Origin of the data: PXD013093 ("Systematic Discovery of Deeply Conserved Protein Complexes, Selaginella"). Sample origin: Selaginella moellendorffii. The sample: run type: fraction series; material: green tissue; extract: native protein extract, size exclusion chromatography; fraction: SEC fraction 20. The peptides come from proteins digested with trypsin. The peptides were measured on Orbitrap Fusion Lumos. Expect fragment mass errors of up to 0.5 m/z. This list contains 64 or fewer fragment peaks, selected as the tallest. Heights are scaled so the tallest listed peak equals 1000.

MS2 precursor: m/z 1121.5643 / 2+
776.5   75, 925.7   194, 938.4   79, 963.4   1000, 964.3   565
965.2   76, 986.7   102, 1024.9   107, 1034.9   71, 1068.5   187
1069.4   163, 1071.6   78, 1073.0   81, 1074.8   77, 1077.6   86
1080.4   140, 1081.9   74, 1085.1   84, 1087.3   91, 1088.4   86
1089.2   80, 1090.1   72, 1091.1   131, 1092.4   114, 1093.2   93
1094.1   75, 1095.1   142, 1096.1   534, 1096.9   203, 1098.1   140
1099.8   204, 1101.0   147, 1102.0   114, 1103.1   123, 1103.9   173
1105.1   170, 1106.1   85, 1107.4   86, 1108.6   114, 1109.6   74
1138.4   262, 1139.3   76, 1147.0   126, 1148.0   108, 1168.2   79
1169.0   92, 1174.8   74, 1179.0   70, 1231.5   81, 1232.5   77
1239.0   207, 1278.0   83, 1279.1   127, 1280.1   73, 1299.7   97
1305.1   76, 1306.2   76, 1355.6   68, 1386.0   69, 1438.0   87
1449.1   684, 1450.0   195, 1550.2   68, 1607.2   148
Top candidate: WYSQAGTPILTVSTAYDAAAR (prob. 90%)
Elemental formula: C101H152N26O32
Share of listed intensity explained: 23%
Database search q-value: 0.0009
Measured neutral mass: 2241.114 Da
Residues whose order the peaks leave open: W1-A5, P8-I9, L10-T11, S13-R21
Explained peaks:
y9	925.7
y10 +V	1024.9
y12 +LT	1239.0
y14 +PI	1449.1
y15 +T	1550.2
y16 +G	1607.2
b7-18	776.5
b9-18	986.7
b10-18	1099.8
b10-18 isotope	1101.0
y14 isotope	1450.0